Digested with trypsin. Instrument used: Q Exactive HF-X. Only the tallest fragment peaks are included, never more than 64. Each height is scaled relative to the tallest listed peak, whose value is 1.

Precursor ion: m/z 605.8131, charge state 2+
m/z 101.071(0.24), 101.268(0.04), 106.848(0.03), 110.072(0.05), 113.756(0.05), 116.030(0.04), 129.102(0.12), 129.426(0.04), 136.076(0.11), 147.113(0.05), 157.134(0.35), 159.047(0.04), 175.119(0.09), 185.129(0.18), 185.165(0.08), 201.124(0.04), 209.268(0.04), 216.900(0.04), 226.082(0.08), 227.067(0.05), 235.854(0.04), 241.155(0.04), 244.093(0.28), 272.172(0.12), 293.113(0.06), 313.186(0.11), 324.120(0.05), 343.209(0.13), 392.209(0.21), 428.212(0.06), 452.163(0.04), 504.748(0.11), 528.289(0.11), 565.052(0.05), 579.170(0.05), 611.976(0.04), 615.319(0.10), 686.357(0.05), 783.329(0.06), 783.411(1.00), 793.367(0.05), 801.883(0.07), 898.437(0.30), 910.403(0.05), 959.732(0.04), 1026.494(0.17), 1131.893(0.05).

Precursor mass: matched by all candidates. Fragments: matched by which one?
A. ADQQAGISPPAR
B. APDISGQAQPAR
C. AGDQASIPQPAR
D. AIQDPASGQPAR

The answer is D, AIQDPASGQPAR. Matched b and y ions by option: 2 for A, 2 for B, 3 for C and 12 for D.

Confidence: 0.99
Identified fragments: 101.071 Q immonium; 157.134 a2; 175.119 y1; 185.129 b2; 244.093 internal QD; 313.186 b3; 343.209 y3; 392.209 y8^2; 428.212 b4; 504.748 y10-H2O^2; 528.289 y5; 615.319 y6; 686.357 y7; 783.411 y8; 898.437 y9; 1026.494 y10